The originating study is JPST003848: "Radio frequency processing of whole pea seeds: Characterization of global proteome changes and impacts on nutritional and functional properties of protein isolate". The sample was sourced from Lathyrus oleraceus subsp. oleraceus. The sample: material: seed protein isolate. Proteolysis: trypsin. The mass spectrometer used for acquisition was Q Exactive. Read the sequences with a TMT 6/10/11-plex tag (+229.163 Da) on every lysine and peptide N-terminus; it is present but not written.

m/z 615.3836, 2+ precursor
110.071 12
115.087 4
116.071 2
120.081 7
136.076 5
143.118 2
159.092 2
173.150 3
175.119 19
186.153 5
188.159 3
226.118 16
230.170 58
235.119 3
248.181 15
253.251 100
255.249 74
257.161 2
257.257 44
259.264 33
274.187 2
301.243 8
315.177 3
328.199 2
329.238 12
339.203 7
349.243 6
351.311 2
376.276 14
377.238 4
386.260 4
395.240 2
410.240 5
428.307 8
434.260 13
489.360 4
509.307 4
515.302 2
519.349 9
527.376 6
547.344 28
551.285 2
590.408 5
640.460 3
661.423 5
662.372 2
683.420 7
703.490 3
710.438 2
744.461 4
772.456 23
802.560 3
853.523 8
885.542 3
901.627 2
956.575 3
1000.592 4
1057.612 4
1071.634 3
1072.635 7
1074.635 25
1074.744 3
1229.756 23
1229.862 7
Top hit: FGLPQIAVR (99%)
Modifications: only the fixed ones; Elemental formula: C55[13C]4H97N14[15N]O13; Precursor error: +2.6 ppm; Explained intensity: 31%; Cleavages seen: 7 of 8; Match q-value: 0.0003; Measured neutral mass: 1228.753 Da
Assignments:
110.071 12 ?
115.087 4 ?
116.071 2 ?
120.081 7 imm. F
136.076 5 ?
143.118 2 ?
159.092 2 ?
173.150 3 ?
175.119 19 y1
186.153 5 ?
188.159 3 ?
226.118 16 ?
230.170 58 cleaved tag
235.119 3 ?
248.181 15 ?
253.251 100 ?
255.249 74 ?
257.161 2 y2-NH3
257.257 44 ?
259.264 33 ?
274.187 2 y2
301.243 8 ?
315.177 3 ?
328.199 2 y3-NH3
329.238 12 ?
339.203 7 ?
349.243 6 a1
351.311 2 ?
376.276 14 ?
377.238 4 b1
386.260 4 ?
395.240 2 ?
410.240 5 ?
428.307 8 ?
434.260 13 b2
489.360 4 ?
509.307 4 ?
515.302 2 ?
519.349 9 a3
527.376 6 ?
547.344 28 b3
551.285 2 ?
590.408 5 ?
640.460 3 ?
661.423 5 ?
662.372 2 ?
683.420 7 y6
703.490 3 ?
710.438 2 ?
744.461 4 a5
772.456 23 b5
802.560 3 ?
853.523 8 y8
885.542 3 b6
901.627 2 ?
956.575 3 b7
1000.592 4 ?
1057.612 4 ?
1071.634 3 ?
1072.635 7 ?
1074.635 25 ?
1074.744 3 ?
1229.756 23 precursor
1229.862 7 ?
Likely also present: VVVLTLK [z=2] - y1 376.276, b2 428.307, y2 489.360, b3 527.376, y3 590.408, b4 640.460, y4 703.490, y5 802.560, y6 901.627